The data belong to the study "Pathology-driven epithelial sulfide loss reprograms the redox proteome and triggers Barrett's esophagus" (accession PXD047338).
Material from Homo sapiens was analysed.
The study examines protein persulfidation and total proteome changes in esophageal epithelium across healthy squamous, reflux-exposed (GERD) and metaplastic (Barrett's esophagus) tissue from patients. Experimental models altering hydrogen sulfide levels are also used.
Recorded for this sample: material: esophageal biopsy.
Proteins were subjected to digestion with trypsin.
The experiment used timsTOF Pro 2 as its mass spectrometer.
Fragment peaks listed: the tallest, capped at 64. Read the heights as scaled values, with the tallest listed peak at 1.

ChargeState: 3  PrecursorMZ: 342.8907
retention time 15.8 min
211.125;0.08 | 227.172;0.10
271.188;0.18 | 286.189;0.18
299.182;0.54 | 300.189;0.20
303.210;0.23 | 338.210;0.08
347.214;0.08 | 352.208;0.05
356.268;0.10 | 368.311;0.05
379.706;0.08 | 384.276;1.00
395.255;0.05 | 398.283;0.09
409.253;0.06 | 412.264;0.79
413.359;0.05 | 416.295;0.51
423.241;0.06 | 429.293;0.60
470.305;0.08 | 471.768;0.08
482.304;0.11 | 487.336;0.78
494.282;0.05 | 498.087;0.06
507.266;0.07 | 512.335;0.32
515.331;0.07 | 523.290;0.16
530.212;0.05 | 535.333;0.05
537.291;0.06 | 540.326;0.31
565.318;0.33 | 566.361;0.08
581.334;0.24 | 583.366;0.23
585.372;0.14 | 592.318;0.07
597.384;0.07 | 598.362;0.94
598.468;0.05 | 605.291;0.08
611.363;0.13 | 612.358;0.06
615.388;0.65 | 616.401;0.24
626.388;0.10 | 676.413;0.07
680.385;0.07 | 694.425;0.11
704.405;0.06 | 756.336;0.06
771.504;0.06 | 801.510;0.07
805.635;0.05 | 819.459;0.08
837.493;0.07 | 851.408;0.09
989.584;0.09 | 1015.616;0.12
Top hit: RAALQALKR
Certainty: very strong, 99%
Precursor mass error: +4.3 ppm | Intensity explained: 49% | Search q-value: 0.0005 | Measured neutral mass: 1025.650 Da
Fragment matches:
y(5)-NH3: 598.362
b(4): 412.264
y(4): 487.336
y(5): 615.388
b(3): 299.182
y(3): 416.295
b(5): 540.326
y(2): 303.210
a(6): 583.366
y(2)-NH3: 286.189
a(3): 271.188
b(5)-NH3: 523.290
b(6): 611.363
y(3)-H2O: 398.283
y(4)-NH3: 470.305